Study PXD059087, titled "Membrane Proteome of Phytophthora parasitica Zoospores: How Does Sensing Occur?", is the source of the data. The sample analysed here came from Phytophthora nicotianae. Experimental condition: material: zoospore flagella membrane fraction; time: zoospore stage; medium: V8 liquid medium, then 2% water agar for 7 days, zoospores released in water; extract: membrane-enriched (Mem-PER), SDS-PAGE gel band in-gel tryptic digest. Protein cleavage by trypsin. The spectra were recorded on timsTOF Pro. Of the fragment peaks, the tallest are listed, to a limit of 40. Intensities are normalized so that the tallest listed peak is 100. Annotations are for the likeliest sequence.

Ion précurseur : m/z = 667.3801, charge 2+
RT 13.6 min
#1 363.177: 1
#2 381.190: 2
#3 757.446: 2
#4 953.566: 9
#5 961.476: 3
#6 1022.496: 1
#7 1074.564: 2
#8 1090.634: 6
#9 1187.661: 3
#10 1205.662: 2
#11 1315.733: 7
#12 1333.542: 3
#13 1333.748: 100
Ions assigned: {"y7": 757.45, "y9": 953.57, "y10": 1090.63, "y11": 1205.66, "b3": 381.19, "b9": 961.48, "b10": 1074.56, "b11": 1187.66, "b3-H2O": 363.18, "precursor": 1333.75}
Interpretation: KDHPVATPDILK (high)
Mods: none
Backbone bonds with an ion: 7 of 11
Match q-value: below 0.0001